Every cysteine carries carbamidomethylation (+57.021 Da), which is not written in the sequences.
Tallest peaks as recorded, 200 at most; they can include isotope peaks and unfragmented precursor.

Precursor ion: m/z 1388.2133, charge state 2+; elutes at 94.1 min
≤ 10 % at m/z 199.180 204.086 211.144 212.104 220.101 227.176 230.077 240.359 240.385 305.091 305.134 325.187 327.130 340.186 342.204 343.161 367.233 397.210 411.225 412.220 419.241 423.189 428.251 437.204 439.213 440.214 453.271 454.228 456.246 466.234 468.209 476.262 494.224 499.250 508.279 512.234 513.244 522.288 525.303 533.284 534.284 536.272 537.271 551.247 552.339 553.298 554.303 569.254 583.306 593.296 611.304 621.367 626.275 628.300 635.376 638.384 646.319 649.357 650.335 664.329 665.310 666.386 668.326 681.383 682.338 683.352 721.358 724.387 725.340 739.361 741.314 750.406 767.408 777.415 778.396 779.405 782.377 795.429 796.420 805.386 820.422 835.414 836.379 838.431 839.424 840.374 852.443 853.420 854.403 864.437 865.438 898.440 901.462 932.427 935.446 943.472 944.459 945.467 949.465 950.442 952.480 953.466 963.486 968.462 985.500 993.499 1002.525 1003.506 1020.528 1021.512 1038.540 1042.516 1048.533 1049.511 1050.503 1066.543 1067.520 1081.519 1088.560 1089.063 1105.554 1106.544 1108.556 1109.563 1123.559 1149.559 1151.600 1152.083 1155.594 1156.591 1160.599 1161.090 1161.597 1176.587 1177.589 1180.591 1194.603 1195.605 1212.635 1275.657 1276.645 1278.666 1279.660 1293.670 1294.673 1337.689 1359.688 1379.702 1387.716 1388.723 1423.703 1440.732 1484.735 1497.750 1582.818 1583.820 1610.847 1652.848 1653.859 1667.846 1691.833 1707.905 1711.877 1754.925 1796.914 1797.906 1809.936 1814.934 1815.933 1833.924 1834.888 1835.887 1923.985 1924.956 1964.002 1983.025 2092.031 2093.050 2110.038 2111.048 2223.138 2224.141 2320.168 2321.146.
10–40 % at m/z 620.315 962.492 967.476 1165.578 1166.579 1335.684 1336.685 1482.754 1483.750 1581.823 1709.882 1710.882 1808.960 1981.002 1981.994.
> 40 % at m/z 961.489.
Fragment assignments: 419.241 (y3 +PFR), 476.262 (y4 +G), 533.284 (y5 +G), 620.315 (y6 +S), 864.437 (y8 +PF), 961.489 (y9 +P), 1108.556 (y10 +F), 1165.578 (y11 +G), 1278.666 (y12 +L), 1335.684 (y13 +G), 1482.754 (y14 +F), 1581.823 (y15 +V), 1652.848 (y16 +A), 1709.882 (y17 +G), 1808.960 (y18 +V), 1923.985 (y19 +D), 1981.002 (y20 +G), 2110.038 (y21 +E), 2223.138 (y22 +L), 2320.168 (y23 +P), 1160.599 (y23++), 227.176 (b2 +IL), 342.204 (b3 +D), 456.246 (b4 +N), 553.298 (b5 +P), 666.386 (b6 +L), 795.429 (b7 +E), 852.443 (b8 +G), 967.476 (b9 +D), 1066.543 (b10 +V), 1123.559 (b11 +G), 1194.603 (b12 +A), 1293.670 (b13 +V), 1440.732 (b14 +F), 1497.750 (b15 +G), 1610.847 (b16 +L), 1814.934 (b18 +GF), 943.472 (y9-H2O), 944.459 (y9-NH3), 2092.031 (y21-H2O), 1152.083 (y23-NH3++), 536.272 (b5-NH3), 649.357 (b6-NH3), 777.415 (b7-H2O), 778.396 (b7-NH3), 835.414 (b8-NH3), 949.465 (b9-H2O), 950.442 (b9-NH3), 1048.533 (b10-H2O), 1049.511 (b10-NH3), 1105.554 (b11-H2O), 1106.544 (b11-NH3), 1176.587 (b12-H2O), 1275.657 (b13-H2O), 1423.703 (b14-NH3), 1796.914 (b18-H2O), 199.180 (a2), 428.251 (a4), 525.303 (a5), 638.384 (a6), 1379.702 (prec-NH3++), 211.144 (int(PL)), 212.104 (int(NP)), 230.077 (int(DN)), 325.187 (int(NPL)), 327.130 (int(DNP)), 340.186 (int(PLE)), 343.161 (int(LDN)), 397.210 (int(PLEG)), 440.214 (int(LDNP)), 454.228 (int(NPLE)), 512.234 (int(PLEGD)), 611.304 (int(PLEGDV)), 534.284 (y5 13C), 537.271 (b5-NH3 13C), 554.303 (b5 13C), 779.405 (b7-NH3 13C), 865.438 (y8 13C), 945.467 (y9-NH3 13C), 962.492 (y9 13C), 1109.563 (y10 13C), 1166.579 (y11 13C), 1177.589 (b12-H2O 13C), 1195.605 (b12 13C), 1279.660 (y12 13C), 1294.673 (b13 13C), 1336.685 (y13 13C), 1337.689 (y13 13C2), 1483.750 (y14 13C), 1582.818 (y15 13C), 1583.820 (y15 13C2), 1653.859 (y16 13C), 1710.882 (y17 13C), 1711.877 (y17 13C2), 1797.906 (b18-H2O 13C), 1815.933 (b18 13C), 1981.994 (y20 13C), 2093.050 (y21-H2O 13C), 2111.048 (y21 13C), 2224.141 (y22 13C)
Ranked matches: {"ILDNPLEGDVGAVFGLGFPPFSGGPFR": "almost certain, 99%"}
Modifications: none; Monoisotopic mass: 2774.4068 Da; Error: +1.9 ppm; Bonds covered: 22 of 26; Source protein: Trifunctional enzyme subunit alpha, mitochondrial (PSYICH_LOCUS4018, A0A9P0CMP8); Organism: Psylliodes chrysocephalus; Neutral mass: 2774.412 Da; Residues whose order the peaks leave open: P20-F21, P25-R27

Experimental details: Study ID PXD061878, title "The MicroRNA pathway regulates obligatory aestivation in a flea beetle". Sampled organism(s): Psylliodes chrysocephalus. The sample: material: whole body, adult females (pool of 4). Digest: trypsin. Data were collected with HCD fragmentation on Q Exactive.